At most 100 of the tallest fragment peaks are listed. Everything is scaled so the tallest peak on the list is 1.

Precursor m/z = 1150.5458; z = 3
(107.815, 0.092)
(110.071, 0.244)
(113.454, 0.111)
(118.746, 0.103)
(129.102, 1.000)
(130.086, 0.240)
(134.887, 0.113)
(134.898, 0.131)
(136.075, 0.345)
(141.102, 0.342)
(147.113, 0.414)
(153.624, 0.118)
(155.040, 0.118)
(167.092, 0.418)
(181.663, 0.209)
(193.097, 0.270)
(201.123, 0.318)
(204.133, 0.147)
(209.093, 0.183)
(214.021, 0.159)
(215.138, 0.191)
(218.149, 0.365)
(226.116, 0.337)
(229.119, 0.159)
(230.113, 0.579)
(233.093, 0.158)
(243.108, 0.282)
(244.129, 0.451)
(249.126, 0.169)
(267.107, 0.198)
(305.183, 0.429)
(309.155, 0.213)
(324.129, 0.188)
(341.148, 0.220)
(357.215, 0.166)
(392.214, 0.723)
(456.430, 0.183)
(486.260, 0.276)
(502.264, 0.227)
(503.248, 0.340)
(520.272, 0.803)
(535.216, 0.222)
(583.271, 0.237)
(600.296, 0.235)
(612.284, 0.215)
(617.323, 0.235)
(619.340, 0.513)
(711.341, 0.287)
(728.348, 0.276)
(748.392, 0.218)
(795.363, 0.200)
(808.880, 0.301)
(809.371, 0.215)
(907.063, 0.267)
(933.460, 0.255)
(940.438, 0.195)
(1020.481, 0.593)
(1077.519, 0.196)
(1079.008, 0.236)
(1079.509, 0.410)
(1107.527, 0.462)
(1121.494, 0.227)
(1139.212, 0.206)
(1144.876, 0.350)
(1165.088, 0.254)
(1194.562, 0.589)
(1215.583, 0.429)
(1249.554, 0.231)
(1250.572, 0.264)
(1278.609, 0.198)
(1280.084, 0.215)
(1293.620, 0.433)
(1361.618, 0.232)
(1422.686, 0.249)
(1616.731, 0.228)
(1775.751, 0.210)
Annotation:
- 147.11: y1+ +K
- 218.15: y2+ +A
- 305.18: y3+ +S
- 392.21: y4+ +S
- 520.27: y5+ +Q
- 619.34: y6+ +V
- 748.39: y7+ +E
- 933.46: y9+ +GQ
- 1107.53: y11+ +SS
- 1194.56: y12+ +S
- 1293.62: y13+ +V
- 1422.69: y14+ +E
- 1616.73: y15+ +H(+57.02)
- 808.88: y15++
- 1165.09: y21++
- 1361.62: y24++ +YET
- 244.13: b2+ +KD
- 357.22: b3+ +I
- 486.26: b4+ +E
- 600.30: b5+ +N
- 728.35: b6+ +Q
- 1020.48: b8+ +YE
- 1121.49: b9+ +T
- 1249.55: b10+ +Q
- 1079.01: b17++
- 1215.58: b20++ +VSS
- 129.10: y1-H2O+
- 130.09: y1-NH3+
- 201.12: y2-NH3+
- 502.26: y5-H2O+
- 503.25: y5-NH3+
- 226.12: b2-H2O+
- 583.27: b5-NH3+
- 711.34: b6-NH3+
- 1250.57: b21-NH3++
- 1278.61: b22-H2O++
- 1144.88: p-NH3+++
- 215.14: internal-IT
- 229.12: internal-DI
- 230.11: internal-TQ
- 243.11: internal-NQ
- 324.13: internal-EH(+57.02)
- 535.22: internal-ENQY
- 110.07: H immonium
- 136.08: Y immonium
- 1079.51: b17++ isotope
Leading candidate: KDIENQYETQITQIEH(+57.02)EVSSSGQEVQSSAK
Conf.: 0.75
Alternatives: KDIENQYETQITQIEHE(+57.02)VSSSGQEVQSSAK [0.10]
Positional isomers that this scan does not fully resolve.
From protein: Keratin, type I cytoskeletal 9 (KRT9, P35527)
Protein positions: 339-368
Measured neutral mass: 3448.616 Da

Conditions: The sample was prepared from Mus musculus. Conditions of this sample: material: keratinocytes; genotype: Cre-inducible TurboID-MAP3K1 transgenic. Protease for the digest: trypsin. Setup: Orbitrap Eclipse, HCD.